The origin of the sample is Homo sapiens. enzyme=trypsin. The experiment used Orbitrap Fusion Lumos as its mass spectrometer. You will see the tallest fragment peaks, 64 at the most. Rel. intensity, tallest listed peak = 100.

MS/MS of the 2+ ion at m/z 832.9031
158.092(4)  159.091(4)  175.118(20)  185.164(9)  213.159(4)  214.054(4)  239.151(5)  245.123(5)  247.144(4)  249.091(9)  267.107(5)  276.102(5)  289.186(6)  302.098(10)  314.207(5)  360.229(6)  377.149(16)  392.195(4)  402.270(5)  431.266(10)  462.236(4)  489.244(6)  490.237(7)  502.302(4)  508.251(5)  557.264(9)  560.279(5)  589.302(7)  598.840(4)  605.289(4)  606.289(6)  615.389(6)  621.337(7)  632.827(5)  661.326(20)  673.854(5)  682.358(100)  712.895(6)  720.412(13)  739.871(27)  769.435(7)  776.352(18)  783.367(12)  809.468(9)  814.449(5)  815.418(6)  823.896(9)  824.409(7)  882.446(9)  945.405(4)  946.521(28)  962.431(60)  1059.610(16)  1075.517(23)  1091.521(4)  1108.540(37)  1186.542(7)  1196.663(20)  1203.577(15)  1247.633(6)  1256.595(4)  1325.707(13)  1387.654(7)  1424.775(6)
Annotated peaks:
mz,ion
158.092,y1-NH3
159.091,imm(W)
175.118,y1
245.123,y2-NH3
302.098,b3
392.195,y3-NH3
557.264,b5
632.827,y10++
673.854,y11-NH3++
682.358,y11++
739.871,y12++
783.367,b7
823.896,p-H2O++
882.446,b8
1091.521,y9-NH3
1108.540,y9
1247.633,y10-NH3
1256.595,b11
Assignment: ADDVRPEVTWSFSR [near certain]
Calculated mass: 1663.7954 Da; Error: -2.3 ppm; Order not shown by the fragments: A1-D2, P6-E7, T9-S11, F12-S13